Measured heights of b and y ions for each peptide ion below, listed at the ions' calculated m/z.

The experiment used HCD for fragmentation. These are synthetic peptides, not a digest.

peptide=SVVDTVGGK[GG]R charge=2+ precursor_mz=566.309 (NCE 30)
531.300 = 100 [y4]
846.443 = 93 [y7]
187.108 = 71 [b2]
945.511 = 71 [y8]
630.368 = 47 [y5]
731.416 = 47 [y6]
473.259 = 22 [y8 2+]
474.278 = 15 [y3]
286.176 = 13 [b3]
502.251 = 10 [b5]
401.203 = 8 [b4]
366.212 = 7 [y6 2+]
175.119 = 5 [y1]
423.725 = 4 [y7 2+]
417.257 = 3 [y2]
601.319 = 1 [b6]

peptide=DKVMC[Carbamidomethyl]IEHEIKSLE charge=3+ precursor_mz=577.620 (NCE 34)
148.060 = 100 [y1]
694.831 = 96 [y11 2+]
744.365 = 76 [y12 2+]
244.129 = 68 [b2]
343.198 = 51 [b3]
629.311 = 37 [y10 2+]
428.232 = 35 [y7 2+]
476.271 = 31 [y4]
855.457 = 24 [y7]
261.145 = 23 [y2]
589.356 = 23 [y5]
718.398 = 18 [y6]
735.858 = 18 [b12 2+]
571.752 = 16 [b9 2+]
984.500 = 15 [y8]
549.295 = 12 [y9 2+]
634.269 = 11 [b5]
348.177 = 10 [y3]
507.231 = 10 [b8 2+]
474.238 = 9 [b4]
628.294 = 8 [b10 2+]
1097.584 = 8 [y9]
692.342 = 7 [b11 2+]
1257.614 = 7 [y10]
492.753 = 5 [y8 2+]
747.353 = 5 [b6]
1013.454 = 5 [b8]
1142.497 = 5 [b9]
876.395 = 4 [b7]
317.638 = 3 [b5 2+]

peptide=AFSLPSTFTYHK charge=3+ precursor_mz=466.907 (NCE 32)
490.745 = 100 [y8 2+]
980.484 = 61 [y8]
883.431 = 47 [y7]
796.399 = 30 [y6]
219.113 = 27 [b2]
284.172 = 26 [y2]
548.283 = 25 [y4]
695.351 = 21 [y5]
447.235 = 15 [y3]
147.113 = 11 [y1]
306.145 = 9 [b3]
442.219 = 4 [y7 2+]
547.287 = 4 [y9 2+]
348.179 = 3 [y5 2+]
274.645 = 2 [y4 2+]

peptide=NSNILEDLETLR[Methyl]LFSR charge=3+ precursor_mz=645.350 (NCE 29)
753.420 = 100 [y12 2+]
696.878 = 47 [y11 2+]
809.962 = 41 [y13 2+]
866.983 = 26 [y14 2+]
316.125 = 17 [b3]
632.356 = 15 [y10 2+]
202.082 = 14 [b2]
574.843 = 12 [y9 2+]
429.209 = 6 [b4]
910.499 = 5 [y15 2+]
518.301 = 2 [y8 2+]
453.780 = 1 [y7 2+]
542.293 = 1 [b5]

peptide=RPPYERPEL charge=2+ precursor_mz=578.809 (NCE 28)
1000.510 = 100 [y8]
400.214 = 46 [b6 2+]
513.262 = 45 [b8 2+]
500.759 = 37 [y8 2+]
903.457 = 24 [y7]
643.320 = 22 [b5]
358.197 = 18 [y3]
514.298 = 14 [y4]
254.161 = 13 [b2]
799.421 = 8 [b6]
452.232 = 5 [y7 2+]
132.102 = 4 [y1]

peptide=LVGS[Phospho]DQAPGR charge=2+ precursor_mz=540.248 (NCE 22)
867.336 = 100 [y8]
213.160 = 63 [b2]
329.193 = 60 [y3]
483.706 = 32 [y9 2+]
400.230 = 19 [y4]
751.302 = 15 [b7]
528.289 = 13 [y5]
643.316 = 7 [y6]
270.181 = 6 [b3]
552.207 = 6 [b5]
966.404 = 6 [y9]
810.314 = 5 [y7]
175.119 = 4 [y1]
434.171 = 4 [y8 2+]
680.265 = 4 [b6]
232.140 = 3 [y2]

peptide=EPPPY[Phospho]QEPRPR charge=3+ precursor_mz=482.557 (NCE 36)
561.758 = 100 [y8 2+]
610.285 = 47 [y9 2+]
263.166 = 37 [y4 2+]
525.326 = 33 [y4]
272.172 = 17 [y2]
391.717 = 14 [y6 2+]
1025.456 = 11 [y7]
1122.509 = 11 [y8]
175.119 = 9 [y1]
513.232 = 9 [y7 2+]
782.427 = 6 [y6]
654.368 = 5 [y5]
227.103 = 2 [b2]
327.688 = 2 [y5 2+]

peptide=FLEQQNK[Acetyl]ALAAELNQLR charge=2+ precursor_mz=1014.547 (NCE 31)
1098.627 = 100 [y10]
914.505 = 92 [y8]
1027.589 = 78 [y9]
843.468 = 60 [y7]
1382.775 = 40 [y12]
772.431 = 34 [y6]
643.389 = 32 [y5]
1268.732 = 29 [y11]
261.160 = 26 [b2]
530.305 = 21 [y4]
175.119 = 16 [y1]
1510.834 = 16 [y13]
390.202 = 15 [b3]
518.261 = 12 [b4]
288.203 = 9 [y2]
646.320 = 9 [b5]
416.262 = 8 [y3]
930.468 = 7 [b7]
1001.505 = 6 [b8]
760.362 = 5 [b6]
1114.589 = 2 [b9]